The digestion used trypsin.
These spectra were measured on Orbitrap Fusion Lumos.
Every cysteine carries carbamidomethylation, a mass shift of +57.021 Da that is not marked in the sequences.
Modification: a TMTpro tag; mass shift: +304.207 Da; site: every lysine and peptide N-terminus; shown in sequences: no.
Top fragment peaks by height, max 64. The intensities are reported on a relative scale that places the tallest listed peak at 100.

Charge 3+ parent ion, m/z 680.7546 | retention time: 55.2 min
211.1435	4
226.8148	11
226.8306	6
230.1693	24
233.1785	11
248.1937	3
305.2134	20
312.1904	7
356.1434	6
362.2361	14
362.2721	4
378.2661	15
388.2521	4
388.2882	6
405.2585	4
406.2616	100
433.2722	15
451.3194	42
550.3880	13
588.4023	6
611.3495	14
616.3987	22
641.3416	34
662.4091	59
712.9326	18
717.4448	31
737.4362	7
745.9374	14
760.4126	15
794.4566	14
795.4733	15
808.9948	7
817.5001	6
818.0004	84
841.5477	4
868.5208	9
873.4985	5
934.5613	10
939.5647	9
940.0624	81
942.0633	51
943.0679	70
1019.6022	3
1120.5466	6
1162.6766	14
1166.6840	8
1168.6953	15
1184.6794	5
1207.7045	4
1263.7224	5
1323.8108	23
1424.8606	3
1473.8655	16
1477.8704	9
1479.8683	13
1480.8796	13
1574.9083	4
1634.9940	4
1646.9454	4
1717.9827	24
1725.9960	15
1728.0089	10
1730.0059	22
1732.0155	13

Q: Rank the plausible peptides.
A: TPLTPKDEVK
Chance of being right: 99%

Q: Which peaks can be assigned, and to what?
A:
* 211.1435 = int(PL)
* 305.2134 = whole tag
* 312.1904 = int(PLT)
* 378.2661 = a1+
* 406.2616 = b1+
* 451.3194 = y1+
* 550.3880 = y2+
* 588.4023 = a3+
* 616.3987 = b3+
* 662.4091 = y6++
* 712.9326 = y7++
* 717.4448 = b4+
* 745.9374 = b8++
* 794.4566 = y4+
* 795.4733 = b9++
* 808.9948 = y9-H2O++
* 818.0004 = y9++
* 841.5477 = int(PLTPK)
* 873.4985 = int(PKDEV)
* 1323.8108 = y6+
* 1424.8606 = y7+
* 1634.9940 = y9+

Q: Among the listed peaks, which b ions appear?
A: b1, b3, b4, b8 and b9.

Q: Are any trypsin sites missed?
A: The chain stayed uncut after K6, which makes 1.